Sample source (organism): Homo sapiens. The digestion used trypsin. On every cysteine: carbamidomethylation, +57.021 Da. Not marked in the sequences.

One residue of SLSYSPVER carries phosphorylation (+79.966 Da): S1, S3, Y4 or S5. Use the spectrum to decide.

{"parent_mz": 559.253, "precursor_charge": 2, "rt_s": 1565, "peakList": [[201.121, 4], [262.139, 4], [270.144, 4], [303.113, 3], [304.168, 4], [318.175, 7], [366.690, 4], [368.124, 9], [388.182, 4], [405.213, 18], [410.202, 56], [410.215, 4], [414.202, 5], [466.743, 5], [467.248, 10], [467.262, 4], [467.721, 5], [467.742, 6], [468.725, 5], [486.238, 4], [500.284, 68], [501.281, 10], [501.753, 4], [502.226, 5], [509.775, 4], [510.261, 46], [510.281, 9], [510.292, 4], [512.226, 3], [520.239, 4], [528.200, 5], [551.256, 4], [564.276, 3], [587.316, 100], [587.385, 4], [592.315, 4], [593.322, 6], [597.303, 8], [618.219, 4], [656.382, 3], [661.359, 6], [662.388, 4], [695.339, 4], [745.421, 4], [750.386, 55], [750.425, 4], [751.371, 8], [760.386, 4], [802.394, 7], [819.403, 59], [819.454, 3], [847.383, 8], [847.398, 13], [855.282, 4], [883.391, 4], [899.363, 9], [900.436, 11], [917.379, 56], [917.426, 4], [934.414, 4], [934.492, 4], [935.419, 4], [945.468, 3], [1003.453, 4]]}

The modification must be on S3, not on Y4, to fit b3 at 368.124 and y6 at 750.386. Looking at b2 at 201.121 and y7 at 917.379, the match is with S3, not with S1. Supporting ion data: b3 at 368.124, y5 at 587.316 and y6 at 750.386. Fit: S3, not S5. The peptide is SLS[Phospho]YSPVER, with the modification on S3.

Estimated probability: 99%
Matched peaks: 587.316: y5 | 500.284: y4 | 819.403: y7-H3PO4 | 917.379: y7 | 410.202: y7-H3PO4^2 | 750.386: y6 | 510.261: prec-H3PO4^2 | 368.124: b3 | 899.363: y7-H2O | 466.743: y8-H3PO4^2 | 366.690: y6-H2O^2 | 270.144: b3-H3PO4 | 618.219: b5 | 520.239: b5-H3PO4 | 201.121: b2